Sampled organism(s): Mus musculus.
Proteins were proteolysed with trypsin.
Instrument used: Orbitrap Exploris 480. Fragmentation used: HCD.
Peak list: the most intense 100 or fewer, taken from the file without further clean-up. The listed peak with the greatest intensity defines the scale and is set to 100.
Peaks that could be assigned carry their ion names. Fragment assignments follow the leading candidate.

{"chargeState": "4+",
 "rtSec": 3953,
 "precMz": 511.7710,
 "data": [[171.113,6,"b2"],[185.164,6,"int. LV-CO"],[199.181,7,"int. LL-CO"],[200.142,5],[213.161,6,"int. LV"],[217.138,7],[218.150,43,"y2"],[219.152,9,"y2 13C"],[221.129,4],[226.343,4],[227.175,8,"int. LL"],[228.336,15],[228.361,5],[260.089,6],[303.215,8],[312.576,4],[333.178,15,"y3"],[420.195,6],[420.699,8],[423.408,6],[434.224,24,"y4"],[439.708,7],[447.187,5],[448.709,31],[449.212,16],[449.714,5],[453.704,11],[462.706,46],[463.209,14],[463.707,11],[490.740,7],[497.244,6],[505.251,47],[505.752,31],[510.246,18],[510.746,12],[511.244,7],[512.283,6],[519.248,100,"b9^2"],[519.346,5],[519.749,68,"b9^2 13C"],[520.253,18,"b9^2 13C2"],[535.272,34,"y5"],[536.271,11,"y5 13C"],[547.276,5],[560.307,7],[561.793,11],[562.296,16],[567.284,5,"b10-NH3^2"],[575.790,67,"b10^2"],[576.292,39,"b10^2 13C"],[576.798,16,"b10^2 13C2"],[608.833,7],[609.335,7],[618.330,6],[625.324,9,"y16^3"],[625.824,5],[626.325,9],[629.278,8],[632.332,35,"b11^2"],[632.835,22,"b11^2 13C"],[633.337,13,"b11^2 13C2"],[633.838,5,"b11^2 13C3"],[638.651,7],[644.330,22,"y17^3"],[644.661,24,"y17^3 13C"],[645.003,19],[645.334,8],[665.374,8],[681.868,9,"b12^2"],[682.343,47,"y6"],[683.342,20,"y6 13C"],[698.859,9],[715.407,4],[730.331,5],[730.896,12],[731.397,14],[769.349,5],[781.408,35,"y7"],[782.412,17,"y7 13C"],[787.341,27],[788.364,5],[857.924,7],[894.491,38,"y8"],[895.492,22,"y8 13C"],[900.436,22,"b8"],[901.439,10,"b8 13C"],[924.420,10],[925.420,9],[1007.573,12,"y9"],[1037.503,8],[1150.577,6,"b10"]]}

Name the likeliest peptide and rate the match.
IGWRNDASHLLVFTTDAK (0.99)

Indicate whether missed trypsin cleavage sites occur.
Number missed: 1, directly after R4.

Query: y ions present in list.
y2, y3, y4, y5, y6, y7, y8, y9, y16 and y17.